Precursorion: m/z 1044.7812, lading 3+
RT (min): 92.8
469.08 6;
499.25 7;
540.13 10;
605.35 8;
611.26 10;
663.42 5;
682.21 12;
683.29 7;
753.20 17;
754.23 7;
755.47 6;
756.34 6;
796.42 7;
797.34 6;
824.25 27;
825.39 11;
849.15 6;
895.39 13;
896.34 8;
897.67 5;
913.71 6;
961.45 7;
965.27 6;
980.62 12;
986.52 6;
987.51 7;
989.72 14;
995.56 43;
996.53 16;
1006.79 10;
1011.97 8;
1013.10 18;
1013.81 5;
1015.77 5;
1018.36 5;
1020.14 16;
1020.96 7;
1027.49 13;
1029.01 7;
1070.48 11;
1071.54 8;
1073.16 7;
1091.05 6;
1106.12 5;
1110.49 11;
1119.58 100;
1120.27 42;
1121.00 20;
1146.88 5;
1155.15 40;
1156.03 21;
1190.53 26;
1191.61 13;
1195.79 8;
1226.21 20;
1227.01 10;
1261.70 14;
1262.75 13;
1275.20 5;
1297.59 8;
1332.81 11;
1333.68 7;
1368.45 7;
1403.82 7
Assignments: 469.08 is b6; 499.25 is y4; 540.13 is b7; 605.35 is y10²⁺; 611.26 is b8; 682.21 is b9; 753.20 is b10; 754.23 is b10 iso1; 824.25 is b11; 825.39 is b11 iso1; 895.39 is b12; 896.34 is b12 iso1; 961.45 is y8; 989.72 is y16²⁺; 1011.97 is precursor-H3PO4³⁺; 1013.10 is b22²⁺; 1070.48 is y19-H3PO4²⁺; 1091.05 is y18²⁺; 1106.12 is y20-H3PO4²⁺; 1110.49 is y19-H2O²⁺; 1119.58 is y19²⁺; 1121.00 is b24-H2O²⁺; 1155.15 is y20²⁺; 1190.53 is y21²⁺; 1226.21 is y22²⁺; 1261.70 is y23²⁺; 1332.81 is y25²⁺
Best hit: (+42.01)-AAAAAAAAAAAAGDSDS(+79.97)WDADTFSMEDPVRK (55%); else (+42.01)-AAAAAAAAAAAAGDS(+79.97)DSWDADTFSMEDPVRK (30%); else (+42.01)-AAAAAAAAAAAAGDSDSWDADTFS(+79.97)MEDPVRK (5%)
The fragments leave the site open.
From protein: Eukaryotic translation initiation factor 3 subunit J-B (Eif3j2, Q66JS6)
Measured neutral mass: 3131.322 Da

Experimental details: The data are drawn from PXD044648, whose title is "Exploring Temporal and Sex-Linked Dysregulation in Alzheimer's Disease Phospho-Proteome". The specimen is from Mus musculus. Conditions of this sample: material: hippocampus; time: 9 months of age; extract: TiO2-enriched phosphopeptides. The proteins underwent trypsin digestion. Measured on LTQ Orbitrap Elite (CID). Fragment masses are of low resolution, good to about 0.5 m/z.